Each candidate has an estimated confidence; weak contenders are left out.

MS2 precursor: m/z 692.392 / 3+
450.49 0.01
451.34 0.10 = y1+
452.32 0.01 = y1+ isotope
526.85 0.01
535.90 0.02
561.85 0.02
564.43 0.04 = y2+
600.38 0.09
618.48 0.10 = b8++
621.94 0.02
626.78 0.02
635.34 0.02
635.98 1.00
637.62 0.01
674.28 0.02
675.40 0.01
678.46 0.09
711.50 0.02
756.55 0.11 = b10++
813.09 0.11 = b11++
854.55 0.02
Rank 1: [+304.2071]-IESLMDEIEFLK[+304.2071] - fairly confident, 90%
Modified residues: a TMTpro tag on the N-terminus and a TMTpro tag on K12; Elemental formula: C82[13C]14H157N15[15N]4O28S; Calculated mass: 2074.1517 Da; Bonds covered: 3 of 11; Protein: Peripherin (PRPH, P41219); Neutral mass: 2074.154 Da; Residues whose order the peaks leave open: I1-I8, E9-F10

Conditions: Source species: Homo sapiens. The sample: material: retina (macular punch inferior to fovea); mixed in multiplex: post-mortem interval 12 h and 18 h, 7 donors; fraction: high pH fraction 29% acetonitrile. The proteins had been digested by trypsin. The measurements used Orbitrap Eclipse as the mass spectrometer and CID for fragmentation. Fragment m/z values are accurate only to about 0.5.